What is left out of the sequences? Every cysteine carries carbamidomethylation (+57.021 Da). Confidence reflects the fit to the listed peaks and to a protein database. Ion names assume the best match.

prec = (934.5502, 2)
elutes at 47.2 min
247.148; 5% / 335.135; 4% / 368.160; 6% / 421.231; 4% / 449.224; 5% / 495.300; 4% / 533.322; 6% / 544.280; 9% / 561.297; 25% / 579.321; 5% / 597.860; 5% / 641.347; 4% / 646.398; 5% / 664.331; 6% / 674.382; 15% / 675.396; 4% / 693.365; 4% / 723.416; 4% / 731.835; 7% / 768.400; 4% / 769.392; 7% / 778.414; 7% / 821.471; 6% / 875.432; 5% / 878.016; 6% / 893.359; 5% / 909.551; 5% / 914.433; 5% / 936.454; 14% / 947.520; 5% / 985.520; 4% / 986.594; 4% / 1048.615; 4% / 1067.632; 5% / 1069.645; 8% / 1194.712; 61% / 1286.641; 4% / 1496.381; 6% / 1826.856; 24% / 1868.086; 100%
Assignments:
mz,ion
1868.09,p
1194.71,y11
561.30,b5
674.38,b6
544.28,b5-NH3
878.02,y16 2+
821.47,y15 2+
646.40,a6
597.86,y11 2+
909.55,y8-H2O
335.14,int. NGY
Best hit: IINGYIPIGPVDLDLKK, highly likely
Mods: none
Monoisotopic mass: 1867.0819 Da
Mass error: +2.1 ppm
Backbone bonds with an ion: 4 of 16
Measured neutral mass: 1867.086 Da

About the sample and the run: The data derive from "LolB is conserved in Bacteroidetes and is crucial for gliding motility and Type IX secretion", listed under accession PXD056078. Source organism: Flavobacterium johnsoniae. Digested with trypsin. These spectra were measured on timsTOF Pro.